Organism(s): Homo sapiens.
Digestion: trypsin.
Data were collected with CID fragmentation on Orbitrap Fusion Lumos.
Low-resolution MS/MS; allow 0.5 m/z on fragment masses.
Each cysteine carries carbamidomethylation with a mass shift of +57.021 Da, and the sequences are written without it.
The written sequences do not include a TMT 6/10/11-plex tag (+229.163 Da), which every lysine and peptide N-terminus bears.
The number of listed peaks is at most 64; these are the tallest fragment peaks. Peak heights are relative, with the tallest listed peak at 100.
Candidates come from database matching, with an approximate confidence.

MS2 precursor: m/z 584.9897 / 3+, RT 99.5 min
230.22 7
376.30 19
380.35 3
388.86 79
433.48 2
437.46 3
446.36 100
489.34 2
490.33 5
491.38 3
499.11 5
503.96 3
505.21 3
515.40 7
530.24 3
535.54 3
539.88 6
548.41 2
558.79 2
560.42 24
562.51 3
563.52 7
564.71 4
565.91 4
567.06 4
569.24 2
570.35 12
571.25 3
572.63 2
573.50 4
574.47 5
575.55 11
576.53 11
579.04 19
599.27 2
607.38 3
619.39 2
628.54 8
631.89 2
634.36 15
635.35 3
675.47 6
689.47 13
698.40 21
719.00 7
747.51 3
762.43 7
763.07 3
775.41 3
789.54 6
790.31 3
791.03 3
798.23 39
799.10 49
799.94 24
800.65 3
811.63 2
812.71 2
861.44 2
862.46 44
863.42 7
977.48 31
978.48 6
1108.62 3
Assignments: 376.30 -> y1 +K; 388.86 -> y4++ +MLR; 446.36 -> y5++ +D; 503.96 -> y6++ +D; 560.42 -> y7++ +I; 675.47 -> y9++ +TE; 719.00 -> y10++ +S; 505.21 -> b3 +SST; 634.36 -> b4 +E; 747.51 -> b5 +I; 862.46 -> b6 +D; 977.48 -> b7 +D; 489.34 -> b7++; 1108.62 -> b8 +M; 689.47 -> b10++ +LR; 515.40 -> y2-NH3; 579.04 -> p-H2O+++; 635.35 -> b4 13C; 863.42 -> b6 13C; 978.48 -> b7 13C
Candidates, best first: {"SSTEIDDMLRK": "near certain"}
Calculated mass: 1751.9493 Da
Mass error: -1.2 ppm
Explained intensity: 57%
Bond coverage: 9 of 10
Organism: Homo sapiens
Precursor neutral mass: 1751.947 Da
Order not fixed by the main ion series: L9-R10